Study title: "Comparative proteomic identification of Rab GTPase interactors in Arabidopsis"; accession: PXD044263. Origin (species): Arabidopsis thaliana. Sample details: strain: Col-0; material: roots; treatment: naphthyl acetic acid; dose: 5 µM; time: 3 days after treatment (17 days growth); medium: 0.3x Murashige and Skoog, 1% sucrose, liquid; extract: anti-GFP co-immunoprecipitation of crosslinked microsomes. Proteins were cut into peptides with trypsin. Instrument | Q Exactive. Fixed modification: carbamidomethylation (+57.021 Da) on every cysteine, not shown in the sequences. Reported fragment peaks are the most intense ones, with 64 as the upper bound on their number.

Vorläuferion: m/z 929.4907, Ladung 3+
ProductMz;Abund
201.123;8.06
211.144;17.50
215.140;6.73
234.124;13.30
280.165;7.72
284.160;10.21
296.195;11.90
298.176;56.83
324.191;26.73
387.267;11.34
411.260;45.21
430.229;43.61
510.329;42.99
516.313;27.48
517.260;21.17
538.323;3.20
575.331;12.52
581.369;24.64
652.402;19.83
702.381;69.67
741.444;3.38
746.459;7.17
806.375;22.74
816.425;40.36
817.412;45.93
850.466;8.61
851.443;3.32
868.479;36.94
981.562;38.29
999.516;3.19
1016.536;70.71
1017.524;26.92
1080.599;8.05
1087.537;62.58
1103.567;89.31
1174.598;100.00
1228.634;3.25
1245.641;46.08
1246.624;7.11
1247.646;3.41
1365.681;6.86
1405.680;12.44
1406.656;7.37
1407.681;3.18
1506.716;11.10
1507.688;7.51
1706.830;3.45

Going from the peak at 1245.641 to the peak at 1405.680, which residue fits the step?
gap=160.039; residue=cysteine (C) with carbamidomethylation; residue mass=160.031

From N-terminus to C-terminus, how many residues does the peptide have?
27 residues.

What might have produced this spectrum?
SPLLVAASELVSLTCAASSLNGEELVR
Estimated probability: 99%
Competing matches: none

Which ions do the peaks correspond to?
201.123 → internal SL
211.144 → internal PL
215.140 → internal LT
280.165 → b_3-H2O
298.176 → b_3
387.267 → y_3
411.260 → b_4
510.329 → b_5
516.313 → y_4
581.369 → b_6
652.402 → b_7
702.381 → y_6
816.425 → y_7
850.466 → b_9-H2O
868.479 → b_9
981.562 → b_10
999.516 → y_9-NH3
1016.536 → y_9
1103.567 → y_10
1174.598 → y_11
1245.641 → y_12
1405.680 → y_13
1506.716 → y_14
1706.830 → y_16

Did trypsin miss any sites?
Missed sites: 0.